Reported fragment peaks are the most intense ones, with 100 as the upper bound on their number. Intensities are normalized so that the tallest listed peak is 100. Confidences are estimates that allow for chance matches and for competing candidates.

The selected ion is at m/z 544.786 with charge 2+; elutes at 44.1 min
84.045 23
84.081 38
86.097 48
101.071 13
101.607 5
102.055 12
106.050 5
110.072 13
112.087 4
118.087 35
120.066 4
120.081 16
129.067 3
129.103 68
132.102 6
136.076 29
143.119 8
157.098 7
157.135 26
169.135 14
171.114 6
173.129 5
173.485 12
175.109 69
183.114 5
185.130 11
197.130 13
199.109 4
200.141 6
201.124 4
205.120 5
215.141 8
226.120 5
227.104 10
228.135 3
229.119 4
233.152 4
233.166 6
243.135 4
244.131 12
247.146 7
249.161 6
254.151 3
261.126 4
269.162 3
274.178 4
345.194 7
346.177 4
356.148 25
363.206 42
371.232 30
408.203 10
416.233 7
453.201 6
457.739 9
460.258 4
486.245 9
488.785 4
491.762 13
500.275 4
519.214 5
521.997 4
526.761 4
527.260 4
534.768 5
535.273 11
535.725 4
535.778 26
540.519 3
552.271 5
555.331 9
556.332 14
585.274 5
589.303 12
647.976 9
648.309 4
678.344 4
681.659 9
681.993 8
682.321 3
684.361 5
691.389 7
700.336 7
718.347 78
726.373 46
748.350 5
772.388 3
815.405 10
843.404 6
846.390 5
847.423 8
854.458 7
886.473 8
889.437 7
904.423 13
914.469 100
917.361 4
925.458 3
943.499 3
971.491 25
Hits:
* KAYPEEPVGV, 99%
Calculated monoisotopic mass: 1087.5550 Da; Bond coverage: 8 of 9; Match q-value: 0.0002; Measured neutral mass: 1087.557 Da; Stretches of unproven order: K1-A2
Assignments:
ion	m/z
immonium E-H2O	84.05
immonium K-NH3	84.08
immonium E	102.06
y(1)	118.09
immonium Y	136.08
y(2)-H2O	157.10
int(PV-CO)	169.14
y(2)	175.11
b(2)-NH3	183.11
int(PV)	197.13
int(PE-CO)	199.11
b(2)	200.14
int(PE)	227.10
int(PVG)	254.15
int(YP)	261.13
y(3)	274.18
b(3)-H2O	345.19
b(3)-NH3	346.18
int(PEE)	356.15
b(3)	363.21
y(4)	371.23
b(7)²⁺	408.20
int(PEEP)	453.20
b(8)²⁺	457.74
b(4)	460.26
b(9)²⁺	486.25
y(5)	500.28
int(YPEE)	519.21
prec-H2O²⁺	535.78
int(PEEPV)	552.27
b(5)	589.30
b(6)-H2O	700.34
b(6)	718.35
y(7)	726.37
b(7)	815.41
a(8)	886.47
y(8)	889.44
b(8)	914.47
a(9)	943.50
b(9)	971.49

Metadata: The sample comes from Homo sapiens. Sample conditions: run type: fraction series; strain: SK-N-MC expressing HLA-A*02:01; material: cells; health: Ewing sarcoma; treatment: interferon gamma; dose: 100 IU/mL; time: 24 h; extract: HLA class I peptides (bb7.2 immunoprecipitation); fraction: 4. No protease was added before measurement. How were the spectra acquired? On Orbitrap Fusion, using HCD.